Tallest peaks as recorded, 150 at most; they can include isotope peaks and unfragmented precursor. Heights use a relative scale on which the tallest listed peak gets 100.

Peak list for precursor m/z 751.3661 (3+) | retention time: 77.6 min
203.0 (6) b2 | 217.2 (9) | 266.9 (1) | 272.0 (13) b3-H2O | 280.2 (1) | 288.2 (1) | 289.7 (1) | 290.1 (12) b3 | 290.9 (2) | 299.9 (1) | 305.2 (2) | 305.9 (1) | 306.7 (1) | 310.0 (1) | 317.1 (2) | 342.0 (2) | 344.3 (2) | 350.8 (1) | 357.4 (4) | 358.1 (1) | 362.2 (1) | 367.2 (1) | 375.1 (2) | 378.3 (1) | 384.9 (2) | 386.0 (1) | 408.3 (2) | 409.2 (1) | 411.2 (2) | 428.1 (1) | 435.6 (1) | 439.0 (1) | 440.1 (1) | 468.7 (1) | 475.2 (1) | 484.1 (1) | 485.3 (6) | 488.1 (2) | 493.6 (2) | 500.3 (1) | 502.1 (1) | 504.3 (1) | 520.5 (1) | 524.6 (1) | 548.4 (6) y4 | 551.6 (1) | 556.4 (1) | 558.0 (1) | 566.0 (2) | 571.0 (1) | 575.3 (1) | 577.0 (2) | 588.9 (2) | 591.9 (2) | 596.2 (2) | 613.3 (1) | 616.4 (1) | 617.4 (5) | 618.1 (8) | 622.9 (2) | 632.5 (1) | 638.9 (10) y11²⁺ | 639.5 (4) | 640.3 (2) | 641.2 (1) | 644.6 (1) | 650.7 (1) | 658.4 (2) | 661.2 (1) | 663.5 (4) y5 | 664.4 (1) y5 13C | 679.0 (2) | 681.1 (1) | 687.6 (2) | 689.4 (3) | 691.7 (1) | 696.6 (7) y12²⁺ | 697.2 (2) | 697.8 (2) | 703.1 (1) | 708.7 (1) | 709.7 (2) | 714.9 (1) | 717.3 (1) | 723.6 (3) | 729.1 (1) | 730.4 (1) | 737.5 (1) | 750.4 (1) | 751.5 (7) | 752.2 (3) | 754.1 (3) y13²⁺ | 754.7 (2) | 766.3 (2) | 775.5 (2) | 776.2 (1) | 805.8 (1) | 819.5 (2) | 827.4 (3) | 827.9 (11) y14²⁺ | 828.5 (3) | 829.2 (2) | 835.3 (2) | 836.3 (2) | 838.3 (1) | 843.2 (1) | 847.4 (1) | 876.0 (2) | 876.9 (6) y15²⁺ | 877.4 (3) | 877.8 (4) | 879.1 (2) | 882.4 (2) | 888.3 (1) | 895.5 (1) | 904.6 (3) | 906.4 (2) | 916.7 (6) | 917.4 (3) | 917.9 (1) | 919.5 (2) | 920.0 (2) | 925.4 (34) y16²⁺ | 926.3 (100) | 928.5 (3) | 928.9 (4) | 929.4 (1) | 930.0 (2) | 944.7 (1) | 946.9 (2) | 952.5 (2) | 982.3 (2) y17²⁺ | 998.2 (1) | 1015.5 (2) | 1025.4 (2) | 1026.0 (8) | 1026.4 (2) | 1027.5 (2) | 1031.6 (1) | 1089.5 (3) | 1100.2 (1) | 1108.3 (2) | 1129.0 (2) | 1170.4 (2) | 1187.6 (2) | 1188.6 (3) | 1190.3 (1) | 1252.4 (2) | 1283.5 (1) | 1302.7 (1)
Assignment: SDSLPVFDDLGRDGDDLLFR, confident, 99%
Modified residues: none
Molecular formula: C98H150N26O35
Mass error: +0.3 ppm
Share of listed intensity explained: 24%

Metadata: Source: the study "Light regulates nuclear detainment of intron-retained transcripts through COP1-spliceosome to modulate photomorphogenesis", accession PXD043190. The sample was taken from Arabidopsis thaliana. The sample: genotype: DCS6 overexpression (YFP tag); treatment: immunoprecipitation bait DCS6 (YFP tag). The proteins underwent trypsin digestion. Instrument = Orbitrap Fusion; fragmentation = HCD. Fragment masses are of low resolution, good to about 0.5 m/z.